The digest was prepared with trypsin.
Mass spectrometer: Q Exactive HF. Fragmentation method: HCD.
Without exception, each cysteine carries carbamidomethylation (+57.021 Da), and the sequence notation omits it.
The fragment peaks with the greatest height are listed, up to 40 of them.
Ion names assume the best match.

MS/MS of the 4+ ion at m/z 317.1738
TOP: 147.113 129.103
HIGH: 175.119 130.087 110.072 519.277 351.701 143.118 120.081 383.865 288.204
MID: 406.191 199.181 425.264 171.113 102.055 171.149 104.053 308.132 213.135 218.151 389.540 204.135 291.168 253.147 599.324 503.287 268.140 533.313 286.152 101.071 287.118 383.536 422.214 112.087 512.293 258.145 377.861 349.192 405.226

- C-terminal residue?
  The residue is arginine (R).

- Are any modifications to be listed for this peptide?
  Negative.

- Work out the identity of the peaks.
  Q immonium	101.071
E immonium	102.055
H immonium	110.072
R-NH3 immonium	112.087
y1	175.119
y3(2+)	213.135
y2	288.204
y10(3+)	389.540
y3	425.264
y4	512.293
y5	599.324

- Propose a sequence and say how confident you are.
  VQRPGESSHLR - almost certain, 99%

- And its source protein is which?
  Myotubularin-related protein 5 (SBF1, O95248), residues 490 to 500.